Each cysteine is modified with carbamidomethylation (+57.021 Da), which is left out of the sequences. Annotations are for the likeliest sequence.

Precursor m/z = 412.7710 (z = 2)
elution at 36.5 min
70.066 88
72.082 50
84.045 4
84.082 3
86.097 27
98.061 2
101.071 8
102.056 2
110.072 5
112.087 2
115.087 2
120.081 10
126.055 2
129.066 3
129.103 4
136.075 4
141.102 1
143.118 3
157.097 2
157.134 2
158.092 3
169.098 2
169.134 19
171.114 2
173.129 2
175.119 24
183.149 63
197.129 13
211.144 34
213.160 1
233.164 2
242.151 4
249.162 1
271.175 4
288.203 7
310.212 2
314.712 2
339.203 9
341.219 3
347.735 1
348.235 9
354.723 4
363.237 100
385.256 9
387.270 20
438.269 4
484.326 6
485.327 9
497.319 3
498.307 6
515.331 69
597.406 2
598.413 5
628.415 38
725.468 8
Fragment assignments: 70.066 Imm-P | 72.082 Imm-V | 84.045 Imm-Q-NH3 | 86.097 Imm-L/I | 101.071 Imm-Q | 112.087 Imm-R-NH3 | 158.092 y1-NH3 | 169.134 a2 | 175.119 y1 | 183.149 int. PL-CO | 197.129 b2 | 211.144 int. PL | 213.160 int. VL | 242.151 int. LQ | 271.175 y2-NH3 | 288.203 y2 | 310.212 b3 | 314.712 y5²⁺ | 341.219 int. LQV | 354.723 y6-NH3²⁺ | 363.237 y6²⁺ | 387.270 y3 | 438.269 b4 | 497.319 y4-H2O | 498.307 y4-NH3 | 515.331 y4 | 628.415 y5 | 725.468 y6
Call: VPLQVLR
Chance of being right: 0.99
Lower-ranked matches: n/a
Precursor mass error: -0.6 ppm
Bond coverage: 6 of 6
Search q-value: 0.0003
Neutral mass: 823.527 Da
Order not shown by the fragments: none
Likely co-fragmented peptide: GAPLVPLR [z=2] - 129.066 b2 | 339.203 b4 | 385.256 y3 | 484.326 y4 | 597.406 y5

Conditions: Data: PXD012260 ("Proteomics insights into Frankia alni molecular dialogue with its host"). The origin of the sample is Frankia alni ACN14a. Recorded for this sample: strain: ACN14a. Protein digestion was performed with trypsin. The mass spectrometer was Q Exactive.